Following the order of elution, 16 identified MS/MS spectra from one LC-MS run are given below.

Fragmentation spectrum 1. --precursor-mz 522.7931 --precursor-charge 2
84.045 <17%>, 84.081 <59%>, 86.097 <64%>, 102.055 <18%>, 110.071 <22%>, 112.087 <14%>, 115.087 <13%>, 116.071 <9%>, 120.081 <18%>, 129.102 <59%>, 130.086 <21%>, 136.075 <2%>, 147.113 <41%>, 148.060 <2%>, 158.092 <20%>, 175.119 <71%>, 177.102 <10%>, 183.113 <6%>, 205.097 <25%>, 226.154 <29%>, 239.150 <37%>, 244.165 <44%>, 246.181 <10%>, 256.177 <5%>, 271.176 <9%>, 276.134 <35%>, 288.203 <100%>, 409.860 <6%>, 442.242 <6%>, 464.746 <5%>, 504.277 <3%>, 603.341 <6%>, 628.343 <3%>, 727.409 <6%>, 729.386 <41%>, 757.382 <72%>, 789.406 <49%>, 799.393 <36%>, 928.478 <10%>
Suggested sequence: VRGEVSEIR, probability 0.99
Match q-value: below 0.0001
Ions assigned: {"y2": 288.203, "b7": 757.382, "y1": 175.119, "immonium L/I": 86.097, "y7": 789.406, "a7": 729.386, "b2-NH3": 239.150, "y1-NH3": 158.092, "immonium E": 102.055, "immonium E-H2O": 84.045, "immonium R-NH3": 112.087, "y8-NH3": 928.478, "y2-NH3": 271.176, "y5": 603.341, "b4": 442.242, "y8-NH3++": 464.746, "b2": 256.177, "b6": 628.343, "y4": 504.277}

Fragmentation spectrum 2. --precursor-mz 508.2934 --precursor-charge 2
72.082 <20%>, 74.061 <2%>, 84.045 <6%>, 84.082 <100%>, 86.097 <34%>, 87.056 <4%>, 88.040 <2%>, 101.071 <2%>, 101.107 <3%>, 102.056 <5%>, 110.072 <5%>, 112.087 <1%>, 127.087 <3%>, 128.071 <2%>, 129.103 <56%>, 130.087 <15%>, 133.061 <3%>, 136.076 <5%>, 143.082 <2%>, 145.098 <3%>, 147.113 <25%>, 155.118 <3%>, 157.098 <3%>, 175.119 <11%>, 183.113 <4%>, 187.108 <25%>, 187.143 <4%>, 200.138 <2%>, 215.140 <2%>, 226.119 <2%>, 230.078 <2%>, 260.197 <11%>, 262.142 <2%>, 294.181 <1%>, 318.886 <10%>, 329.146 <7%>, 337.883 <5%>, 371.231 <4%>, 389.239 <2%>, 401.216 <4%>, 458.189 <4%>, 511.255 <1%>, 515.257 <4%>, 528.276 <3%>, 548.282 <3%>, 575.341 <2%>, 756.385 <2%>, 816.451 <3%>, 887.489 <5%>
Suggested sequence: KAVNDVEIK, probability 0.99
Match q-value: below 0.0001
Ions assigned: {"immonium K-NH3": 84.082, "y1-H2O": 129.103, "immonium L/I": 86.097, "y1": 147.113, "immonium V": 72.082, "y1-NH3": 130.087, "y2": 260.197, "int VND": 329.146, "immonium E-H2O": 84.045, "immonium E": 102.056, "y8": 887.489, "b2-NH3": 183.113, "y3-H2O": 371.231, "int NDVE": 458.189, "immonium N": 87.056, "b5": 528.276, "y7": 816.451, "a1": 101.107, "y3": 389.239, "b7": 756.385, "immonium D": 88.040, "b2": 200.138, "b5-NH3": 511.255}

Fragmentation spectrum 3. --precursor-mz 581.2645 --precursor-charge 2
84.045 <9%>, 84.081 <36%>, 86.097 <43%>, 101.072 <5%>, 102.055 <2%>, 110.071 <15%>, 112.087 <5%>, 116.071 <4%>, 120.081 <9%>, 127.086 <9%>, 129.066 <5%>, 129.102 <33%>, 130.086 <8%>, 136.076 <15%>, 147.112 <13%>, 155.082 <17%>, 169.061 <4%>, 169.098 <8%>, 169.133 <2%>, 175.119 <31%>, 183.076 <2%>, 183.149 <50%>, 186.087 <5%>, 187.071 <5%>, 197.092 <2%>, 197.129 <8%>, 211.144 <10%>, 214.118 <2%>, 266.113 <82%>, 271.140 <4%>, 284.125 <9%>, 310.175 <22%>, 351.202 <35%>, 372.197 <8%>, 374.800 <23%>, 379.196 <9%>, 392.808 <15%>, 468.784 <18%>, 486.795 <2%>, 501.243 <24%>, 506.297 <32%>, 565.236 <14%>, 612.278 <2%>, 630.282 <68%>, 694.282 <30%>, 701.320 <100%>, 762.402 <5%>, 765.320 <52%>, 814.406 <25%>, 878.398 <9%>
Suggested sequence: EGPLAEENM[Oxidation]R, probability 0.99
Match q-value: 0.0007
Ions assigned: {"y6-CH4SO": 701.320, "b3-H2O": 266.113, "y5-CH4SO": 630.282, "y6": 765.320, "immonium L/I": 86.097, "y1": 175.119, "y5": 694.282, "y7-CH4SO": 814.406, "y4-CH4SO": 501.243, "y4": 565.236, "b4-H2O": 379.196, "immonium E-H2O": 84.045, "y7": 878.398, "b3": 284.125, "y3-CH4SO": 372.197, "b2": 187.071, "immonium R-NH3": 112.087, "b2-H2O": 169.061, "a1": 102.055}

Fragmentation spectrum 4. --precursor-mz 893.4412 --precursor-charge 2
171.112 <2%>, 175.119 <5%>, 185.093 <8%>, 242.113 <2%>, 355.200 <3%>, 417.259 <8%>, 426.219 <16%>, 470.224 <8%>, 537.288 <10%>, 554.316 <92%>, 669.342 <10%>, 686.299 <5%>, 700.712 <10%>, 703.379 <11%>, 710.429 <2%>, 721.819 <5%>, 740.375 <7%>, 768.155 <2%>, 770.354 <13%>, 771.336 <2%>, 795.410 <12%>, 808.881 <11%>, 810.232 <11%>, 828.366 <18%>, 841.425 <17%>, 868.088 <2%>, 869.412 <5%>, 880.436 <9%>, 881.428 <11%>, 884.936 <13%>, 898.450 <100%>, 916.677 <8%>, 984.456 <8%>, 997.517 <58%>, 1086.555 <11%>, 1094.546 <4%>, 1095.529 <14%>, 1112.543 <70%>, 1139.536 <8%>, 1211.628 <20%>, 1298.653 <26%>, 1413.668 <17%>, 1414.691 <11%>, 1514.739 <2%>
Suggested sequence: LGTTDSVDVGTADHNRK, probability 0.99
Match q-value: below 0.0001
Ions assigned: {"y8": 898.450, "y4": 554.316, "y10": 1112.543, "y9": 997.517, "y12": 1298.653, "y11": 1211.628, "y7": 841.425, "y13": 1413.668, "y10-NH3": 1095.529, "prec-NH3++": 884.936, "y8-NH3": 881.428, "y5": 669.342, "y4-NH3": 537.288, "y8-H2O": 880.436, "y3": 417.259, "b5-H2O": 470.224, "y6": 740.375, "y10-H2O": 1094.546, "b4-H2O": 355.200, "y14": 1514.739, "b2": 171.112}

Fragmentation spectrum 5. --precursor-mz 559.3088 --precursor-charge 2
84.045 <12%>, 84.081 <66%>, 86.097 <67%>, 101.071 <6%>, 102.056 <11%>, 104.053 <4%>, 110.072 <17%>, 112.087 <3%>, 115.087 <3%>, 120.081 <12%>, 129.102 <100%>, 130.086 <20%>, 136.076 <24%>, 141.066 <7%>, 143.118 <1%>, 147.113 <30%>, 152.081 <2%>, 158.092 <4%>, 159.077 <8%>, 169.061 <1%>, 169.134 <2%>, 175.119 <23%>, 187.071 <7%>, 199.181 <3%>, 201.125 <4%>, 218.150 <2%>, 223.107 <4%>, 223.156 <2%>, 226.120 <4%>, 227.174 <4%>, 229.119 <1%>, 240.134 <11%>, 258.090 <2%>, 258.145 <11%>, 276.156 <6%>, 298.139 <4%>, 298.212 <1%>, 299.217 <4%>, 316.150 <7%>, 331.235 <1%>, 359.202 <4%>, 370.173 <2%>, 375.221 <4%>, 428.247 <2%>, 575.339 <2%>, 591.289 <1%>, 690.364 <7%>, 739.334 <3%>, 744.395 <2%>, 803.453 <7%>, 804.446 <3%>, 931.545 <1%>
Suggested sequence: GEKLDSLVEK, probability 0.99
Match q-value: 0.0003
Ions assigned: {"y1-H2O": 129.102, "immonium L/I": 86.097, "immonium K-NH3": 84.081, "y1": 147.113, "y1-NH3": 130.086, "immonium E-H2O": 84.045, "immonium E": 102.056, "y2-H2O": 258.145, "a2": 159.077, "b2": 187.071, "y7": 803.453, "int LDS": 316.150, "y6": 690.364, "y2": 276.156, "b3-NH3": 298.139, "y3": 375.221, "y5": 575.339, "b4": 428.247, "y8": 931.545, "b2-H2O": 169.061}

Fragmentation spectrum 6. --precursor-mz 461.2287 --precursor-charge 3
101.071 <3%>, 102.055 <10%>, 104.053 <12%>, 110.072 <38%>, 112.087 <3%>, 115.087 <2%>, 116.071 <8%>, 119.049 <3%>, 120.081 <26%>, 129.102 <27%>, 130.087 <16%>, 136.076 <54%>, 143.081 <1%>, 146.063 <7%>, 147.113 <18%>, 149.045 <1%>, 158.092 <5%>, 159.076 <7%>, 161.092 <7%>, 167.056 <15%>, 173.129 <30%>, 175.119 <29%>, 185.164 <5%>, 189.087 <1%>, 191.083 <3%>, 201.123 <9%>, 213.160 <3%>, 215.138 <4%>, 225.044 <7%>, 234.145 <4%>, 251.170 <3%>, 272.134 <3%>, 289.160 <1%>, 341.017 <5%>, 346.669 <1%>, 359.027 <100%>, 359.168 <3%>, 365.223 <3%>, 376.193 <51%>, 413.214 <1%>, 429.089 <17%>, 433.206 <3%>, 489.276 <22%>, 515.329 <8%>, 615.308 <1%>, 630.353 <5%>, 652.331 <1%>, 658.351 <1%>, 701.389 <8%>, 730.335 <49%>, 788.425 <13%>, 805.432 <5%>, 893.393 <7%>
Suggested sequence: SLREEDYLSNR, probability 0.99
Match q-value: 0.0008
Ions assigned: {"immonium Y": 136.076, "y3": 376.193, "b6": 730.335, "a2": 173.129, "y1": 175.119, "y4": 489.276, "immonium E": 102.055, "b2": 201.123, "b7": 893.393, "y1-NH3": 158.092, "y3-NH3": 359.168, "immonium R-NH3": 112.087, "y2-NH3": 272.134, "y2": 289.160, "b5": 615.308}

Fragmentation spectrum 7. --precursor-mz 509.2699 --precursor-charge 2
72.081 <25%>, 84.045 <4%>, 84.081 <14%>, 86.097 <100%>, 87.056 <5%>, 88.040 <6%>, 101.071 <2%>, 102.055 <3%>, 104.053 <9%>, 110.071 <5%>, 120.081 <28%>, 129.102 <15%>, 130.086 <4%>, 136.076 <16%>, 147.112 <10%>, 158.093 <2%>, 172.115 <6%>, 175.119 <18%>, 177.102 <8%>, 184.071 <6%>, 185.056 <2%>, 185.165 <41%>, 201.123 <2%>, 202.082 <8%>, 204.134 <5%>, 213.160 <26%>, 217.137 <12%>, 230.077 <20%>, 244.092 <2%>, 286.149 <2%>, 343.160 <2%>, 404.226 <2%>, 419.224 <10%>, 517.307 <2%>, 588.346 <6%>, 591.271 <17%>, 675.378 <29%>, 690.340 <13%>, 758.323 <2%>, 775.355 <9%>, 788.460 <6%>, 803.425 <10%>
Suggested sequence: NDISALTQR, probability 0.99
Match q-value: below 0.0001
Ions assigned: {"immonium L/I": 86.097, "y6": 675.378, "b2": 230.077, "y1": 175.119, "a2": 202.082, "y5": 588.346, "immonium D": 88.040, "y7": 788.460, "a1": 87.056, "immonium Q-NH3": 84.045, "y4": 517.307, "y3": 404.226, "immonium Q": 101.071, "b3": 343.160, "y1-NH3": 158.093, "y2-NH3": 286.149}

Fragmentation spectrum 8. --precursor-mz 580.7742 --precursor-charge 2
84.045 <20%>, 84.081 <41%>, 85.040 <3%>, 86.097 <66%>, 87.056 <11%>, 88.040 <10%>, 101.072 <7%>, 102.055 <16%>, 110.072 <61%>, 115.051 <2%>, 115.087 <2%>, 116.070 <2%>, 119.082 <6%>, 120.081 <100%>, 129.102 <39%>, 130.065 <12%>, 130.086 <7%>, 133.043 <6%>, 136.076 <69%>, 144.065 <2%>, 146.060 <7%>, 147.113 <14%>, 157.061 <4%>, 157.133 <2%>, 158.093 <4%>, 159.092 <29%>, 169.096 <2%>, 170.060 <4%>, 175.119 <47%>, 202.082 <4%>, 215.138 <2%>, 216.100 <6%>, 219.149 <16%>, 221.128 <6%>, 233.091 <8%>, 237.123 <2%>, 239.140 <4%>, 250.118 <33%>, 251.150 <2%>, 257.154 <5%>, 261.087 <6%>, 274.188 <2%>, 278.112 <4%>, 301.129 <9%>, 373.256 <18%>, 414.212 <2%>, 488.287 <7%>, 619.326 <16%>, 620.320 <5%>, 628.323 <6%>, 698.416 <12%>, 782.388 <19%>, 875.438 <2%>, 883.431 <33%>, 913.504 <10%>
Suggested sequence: NYTYMDVVR, probability 0.99
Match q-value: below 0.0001
Ions assigned: {"immonium Y": 136.076, "y1": 175.119, "a2": 250.118, "y7": 883.431, "y6": 782.388, "y3": 373.256, "y5": 619.326, "a1": 87.056, "immonium D": 88.040, "y4": 488.287, "b2-NH3": 261.087, "y1-NH3": 158.093, "b2": 278.112, "y2": 274.188}

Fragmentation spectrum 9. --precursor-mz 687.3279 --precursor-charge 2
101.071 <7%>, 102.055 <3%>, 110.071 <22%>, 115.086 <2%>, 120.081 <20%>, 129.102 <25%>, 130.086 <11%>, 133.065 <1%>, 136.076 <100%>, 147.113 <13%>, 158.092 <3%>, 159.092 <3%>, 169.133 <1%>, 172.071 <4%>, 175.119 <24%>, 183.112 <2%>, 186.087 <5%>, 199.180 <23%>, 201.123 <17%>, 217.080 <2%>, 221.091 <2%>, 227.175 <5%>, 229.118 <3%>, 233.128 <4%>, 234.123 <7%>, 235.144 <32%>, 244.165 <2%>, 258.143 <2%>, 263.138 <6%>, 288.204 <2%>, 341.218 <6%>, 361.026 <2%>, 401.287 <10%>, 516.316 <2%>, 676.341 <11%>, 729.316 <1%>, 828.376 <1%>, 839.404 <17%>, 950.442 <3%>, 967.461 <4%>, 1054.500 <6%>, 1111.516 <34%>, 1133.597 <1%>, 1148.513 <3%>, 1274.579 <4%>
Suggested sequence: VYGSQYC[Carbamidomethyl]DILR, probability 0.99
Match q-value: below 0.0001
Ions assigned: {"immonium Y": 136.076, "y9": 1111.516, "a2": 235.144, "y1": 175.119, "int IL-CO": 199.180, "y6": 839.404, "int DI-CO": 201.123, "y5": 676.341, "y3": 401.287, "immonium Q": 101.071, "b2": 263.138, "y8": 1054.500, "int IL": 227.175, "y7": 967.461, "y10": 1274.579, "y7-NH3": 950.442, "int DI": 229.118, "y1-NH3": 158.092, "int YG": 221.091, "y2": 288.204, "y4": 516.316}

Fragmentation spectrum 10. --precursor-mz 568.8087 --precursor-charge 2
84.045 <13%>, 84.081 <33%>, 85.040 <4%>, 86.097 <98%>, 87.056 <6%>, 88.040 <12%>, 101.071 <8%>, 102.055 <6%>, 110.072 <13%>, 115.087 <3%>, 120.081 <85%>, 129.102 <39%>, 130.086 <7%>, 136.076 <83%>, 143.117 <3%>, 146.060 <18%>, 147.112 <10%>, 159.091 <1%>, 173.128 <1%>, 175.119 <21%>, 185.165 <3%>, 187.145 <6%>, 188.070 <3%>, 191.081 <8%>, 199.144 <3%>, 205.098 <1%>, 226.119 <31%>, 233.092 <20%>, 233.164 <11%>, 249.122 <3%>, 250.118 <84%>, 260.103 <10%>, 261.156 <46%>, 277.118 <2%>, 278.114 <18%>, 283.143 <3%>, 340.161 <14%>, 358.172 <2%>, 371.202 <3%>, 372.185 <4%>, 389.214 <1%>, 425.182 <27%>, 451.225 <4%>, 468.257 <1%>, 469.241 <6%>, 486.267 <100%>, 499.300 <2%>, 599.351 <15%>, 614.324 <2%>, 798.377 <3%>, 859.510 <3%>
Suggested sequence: NYFIIPQNK, probability 0.99
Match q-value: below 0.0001
Ions assigned: {"y4": 486.267, "immonium L/I": 86.097, "immonium F": 120.081, "a2": 250.118, "immonium Y": 136.076, "y2": 261.156, "y1-H2O": 129.102, "immonium K-NH3": 84.081, "int PQ": 226.119, "b3": 425.182, "b2": 278.114, "y5": 599.351, "int PQN": 340.161, "immonium Q-NH3": 84.045, "b2-H2O": 260.103, "y1": 147.112, "immonium Q": 101.071, "y1-NH3": 130.086, "a1": 87.056, "y4-NH3": 469.241, "y3-NH3": 372.185, "y7": 859.510, "y3-H2O": 371.202, "y3": 389.214, "y4-H2O": 468.257}

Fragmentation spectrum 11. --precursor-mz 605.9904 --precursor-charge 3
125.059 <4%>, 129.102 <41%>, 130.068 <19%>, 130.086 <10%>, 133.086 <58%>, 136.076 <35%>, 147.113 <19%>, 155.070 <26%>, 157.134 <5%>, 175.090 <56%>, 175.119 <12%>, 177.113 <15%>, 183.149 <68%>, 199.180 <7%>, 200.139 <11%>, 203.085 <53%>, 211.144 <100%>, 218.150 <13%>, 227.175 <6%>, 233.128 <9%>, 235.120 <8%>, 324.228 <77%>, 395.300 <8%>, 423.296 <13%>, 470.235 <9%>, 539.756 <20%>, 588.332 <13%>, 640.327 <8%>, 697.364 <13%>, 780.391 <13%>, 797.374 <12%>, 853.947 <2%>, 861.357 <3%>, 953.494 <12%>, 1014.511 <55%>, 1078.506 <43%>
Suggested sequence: MAIPLLVPHM[Oxidation]NLHDAK, probability 0.90
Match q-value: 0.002
Ions assigned: {"int IPL": 324.228, "a2": 175.090, "y9-CH4SO": 1014.511, "b2": 203.085, "y9": 1078.506, "y1-H2O": 129.102, "y9++": 539.756, "y1": 147.113, "y6": 697.364, "y2": 218.150, "int PLLV": 423.296, "y2-H2O": 200.139, "y1-NH3": 130.086, "y4": 470.235}

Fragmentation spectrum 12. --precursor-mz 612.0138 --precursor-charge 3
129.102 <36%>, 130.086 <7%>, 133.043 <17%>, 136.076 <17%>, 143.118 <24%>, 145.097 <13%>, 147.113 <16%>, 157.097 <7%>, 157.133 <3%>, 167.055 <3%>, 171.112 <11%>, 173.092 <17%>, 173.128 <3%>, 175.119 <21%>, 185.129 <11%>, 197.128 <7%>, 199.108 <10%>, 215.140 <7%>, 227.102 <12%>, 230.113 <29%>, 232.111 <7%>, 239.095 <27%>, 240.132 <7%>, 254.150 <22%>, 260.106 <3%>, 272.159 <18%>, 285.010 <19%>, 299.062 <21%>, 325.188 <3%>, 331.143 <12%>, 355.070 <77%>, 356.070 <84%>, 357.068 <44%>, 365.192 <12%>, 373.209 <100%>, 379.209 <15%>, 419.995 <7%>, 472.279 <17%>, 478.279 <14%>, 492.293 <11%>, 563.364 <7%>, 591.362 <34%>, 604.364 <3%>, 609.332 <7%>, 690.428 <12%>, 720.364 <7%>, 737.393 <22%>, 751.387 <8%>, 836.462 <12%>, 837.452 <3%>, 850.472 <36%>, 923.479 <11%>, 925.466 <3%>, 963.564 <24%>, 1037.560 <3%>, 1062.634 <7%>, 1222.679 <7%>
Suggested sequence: VGITAGLC[Carbamidomethyl]VLIQHVPEK, probability 0.99
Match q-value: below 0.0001
Source protein: Allene oxide cyclase 3, chloroplastic (AOC3, Q9LS01)
Ions assigned: {"y3": 373.209, "y7": 850.472, "a2": 129.102, "int TAG": 230.113, "y8": 963.564, "y6": 737.393, "int GIT-H2O": 254.150, "int GIT": 272.159, "y4": 472.279, "immonium C(cam)": 133.043, "y1": 147.113, "int IQH": 379.209, "int IQHV": 478.279, "int GLC[Carbamidomethyl]": 331.143, "int QHV": 365.192, "int LIQH": 492.293, "y9": 1062.634, "y10": 1222.679, "y6-NH3": 720.364, "b2": 157.097, "y1-NH3": 130.086, "y5": 609.332}

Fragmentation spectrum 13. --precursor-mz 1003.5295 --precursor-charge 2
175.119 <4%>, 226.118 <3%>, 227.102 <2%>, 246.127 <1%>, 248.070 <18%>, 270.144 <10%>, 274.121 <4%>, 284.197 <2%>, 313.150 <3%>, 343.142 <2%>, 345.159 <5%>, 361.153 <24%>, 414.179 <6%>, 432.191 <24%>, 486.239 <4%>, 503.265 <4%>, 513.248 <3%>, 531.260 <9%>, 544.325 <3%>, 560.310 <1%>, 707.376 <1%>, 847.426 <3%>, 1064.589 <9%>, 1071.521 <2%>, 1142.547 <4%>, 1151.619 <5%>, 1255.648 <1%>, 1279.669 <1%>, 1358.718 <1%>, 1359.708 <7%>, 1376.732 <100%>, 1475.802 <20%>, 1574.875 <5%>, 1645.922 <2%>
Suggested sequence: SC[Carbamidomethyl]LAVVPQSPFLFQGSLR, probability 0.99
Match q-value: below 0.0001
Ions assigned: {"y12": 1376.732, "b3": 361.153, "b4": 432.191, "y13": 1475.802, "b2": 248.070, "y9": 1064.589, "b5": 531.260, "y12-NH3": 1359.708, "b4-H2O": 414.179, "y10": 1151.619, "y14": 1574.875, "int C[Carbamidomethyl]LA": 345.159, "a5": 503.265, "y1": 175.119, "int C[Carbamidomethyl]L": 274.121, "int PQ": 226.118, "b5-H2O": 513.248, "int PQS": 313.150, "int LAV": 284.197, "y15": 1645.922, "b3-H2O": 343.142, "y6": 707.376, "int C[Carbamidomethyl]L-CO": 246.127, "y5": 560.310, "y12-H2O": 1358.718, "y11": 1279.669}

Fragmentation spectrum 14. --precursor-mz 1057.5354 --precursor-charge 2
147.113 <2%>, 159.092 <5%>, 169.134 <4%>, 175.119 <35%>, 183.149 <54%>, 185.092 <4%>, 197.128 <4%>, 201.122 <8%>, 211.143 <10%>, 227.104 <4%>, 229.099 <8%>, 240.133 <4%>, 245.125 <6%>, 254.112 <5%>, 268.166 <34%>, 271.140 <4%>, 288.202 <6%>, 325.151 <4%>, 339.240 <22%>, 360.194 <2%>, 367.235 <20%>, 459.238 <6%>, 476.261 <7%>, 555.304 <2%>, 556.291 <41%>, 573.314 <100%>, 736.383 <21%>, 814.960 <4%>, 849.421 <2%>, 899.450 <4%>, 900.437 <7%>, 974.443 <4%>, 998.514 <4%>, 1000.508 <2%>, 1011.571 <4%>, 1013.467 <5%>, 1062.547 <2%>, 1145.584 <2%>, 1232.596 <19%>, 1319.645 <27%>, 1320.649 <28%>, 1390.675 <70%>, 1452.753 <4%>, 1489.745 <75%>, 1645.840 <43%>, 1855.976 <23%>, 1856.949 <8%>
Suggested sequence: NGSPIGVVASSFVYYPPGFR, probability 0.99
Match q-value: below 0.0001
Source protein: Myrosinase 5 (TGG5, Q3ECS3)
Ions assigned: {"y5": 573.314, "y13": 1489.745, "y12": 1390.675, "int PI-CO": 183.149, "y15": 1645.840, "y5-NH3": 556.291, "y1": 175.119, "int PIG": 268.166, "y11 13C": 1320.649, "y11": 1319.645, "y17": 1855.976, "y6": 736.383, "int PIGV": 367.235, "y10": 1232.596, "int PI": 211.143, "y4": 476.261, "y4-NH3": 459.238, "y7": 899.450, "y8": 998.514, "int SP": 185.092, "y9": 1145.584, "y19++": 1000.508}

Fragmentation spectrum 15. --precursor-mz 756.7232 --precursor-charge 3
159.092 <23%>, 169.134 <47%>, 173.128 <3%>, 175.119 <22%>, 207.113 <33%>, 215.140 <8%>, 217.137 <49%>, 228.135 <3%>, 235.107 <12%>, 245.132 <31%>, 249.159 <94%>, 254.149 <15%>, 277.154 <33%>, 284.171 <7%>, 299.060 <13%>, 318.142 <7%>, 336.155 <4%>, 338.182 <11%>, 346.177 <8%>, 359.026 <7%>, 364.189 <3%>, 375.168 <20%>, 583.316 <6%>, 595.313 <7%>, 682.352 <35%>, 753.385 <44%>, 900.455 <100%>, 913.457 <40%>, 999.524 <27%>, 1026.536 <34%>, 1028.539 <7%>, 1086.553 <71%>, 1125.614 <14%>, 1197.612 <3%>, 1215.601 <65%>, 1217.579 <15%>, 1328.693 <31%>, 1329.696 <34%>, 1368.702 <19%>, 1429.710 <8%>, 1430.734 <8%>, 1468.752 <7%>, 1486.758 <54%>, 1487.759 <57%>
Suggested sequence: LYSFTGIGTLESVFASYKER, probability 0.99
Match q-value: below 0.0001
Ions assigned: {"y7": 900.455, "a2": 249.159, "y9": 1086.553, "y10": 1215.601, "y13 13C": 1487.759, "y13": 1486.758, "y6": 753.385, "y5": 682.352, "y11 13C": 1329.696, "b2": 277.154, "int SF-CO": 207.113, "y11": 1328.693, "y8": 999.524, "y1": 175.119, "b13": 1368.702, "int SF": 235.107, "y12": 1429.710, "int TL": 215.140, "b3-H2O": 346.177, "y4": 595.313, "y13-H2O": 1468.752, "int SFT-H2O": 318.142, "int SFT": 336.155, "b3": 364.189, "int GIG": 228.135}

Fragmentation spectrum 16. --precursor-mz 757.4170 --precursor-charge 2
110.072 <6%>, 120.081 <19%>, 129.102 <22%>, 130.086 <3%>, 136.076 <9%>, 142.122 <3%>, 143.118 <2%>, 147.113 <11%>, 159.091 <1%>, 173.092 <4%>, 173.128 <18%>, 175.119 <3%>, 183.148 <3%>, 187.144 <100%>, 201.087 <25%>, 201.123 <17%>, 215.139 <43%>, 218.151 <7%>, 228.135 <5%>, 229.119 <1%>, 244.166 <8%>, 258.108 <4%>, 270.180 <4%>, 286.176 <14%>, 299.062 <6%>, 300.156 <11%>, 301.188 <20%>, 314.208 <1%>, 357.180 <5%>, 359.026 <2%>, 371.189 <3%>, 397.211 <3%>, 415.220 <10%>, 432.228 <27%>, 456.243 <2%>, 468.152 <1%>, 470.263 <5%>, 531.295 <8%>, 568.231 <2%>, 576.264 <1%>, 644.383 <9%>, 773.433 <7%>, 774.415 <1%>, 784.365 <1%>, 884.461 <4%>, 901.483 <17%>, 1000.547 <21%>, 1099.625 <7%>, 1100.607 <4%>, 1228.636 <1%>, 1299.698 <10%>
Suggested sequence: TIAEVVQELVMGPK, probability 0.99
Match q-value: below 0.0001
Ions assigned: {"a2": 187.144, "b2": 215.139, "y4": 432.228, "int AE": 201.087, "y1-H2O": 129.102, "y9": 1000.547, "y3": 301.188, "y8": 901.483, "int EV-CO": 201.123, "b3": 286.176, "int AEV": 300.156, "y1": 147.113, "y12": 1299.698, "b4": 415.220, "y6": 644.383, "y2": 244.166, "y5": 531.295, "y10": 1099.625, "int VQEL": 470.263, "int VQE": 357.180, "int VQ": 228.135, "int AE-CO": 173.092, "y8-NH3": 884.461, "int QE": 258.108, "y1-NH3": 130.086, "b4-H2O": 397.211, "int EVVQ": 456.243, "int EV": 229.119}

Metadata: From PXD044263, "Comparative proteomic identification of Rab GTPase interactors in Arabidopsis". Organism of origin: Arabidopsis thaliana. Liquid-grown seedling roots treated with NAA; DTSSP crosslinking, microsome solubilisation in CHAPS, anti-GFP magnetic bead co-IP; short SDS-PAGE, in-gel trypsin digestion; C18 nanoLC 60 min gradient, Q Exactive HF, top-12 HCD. Recorded for this sample: strain: Col-0; material: roots; treatment: naphthyl acetic acid; dose: 5 µM; time: 3 days after treatment (17 days growth); medium: 0.3x Murashige and Skoog, 1% sucrose, liquid; extract: anti-GFP co-immunoprecipitation of crosslinked microsomes. Digested with trypsin.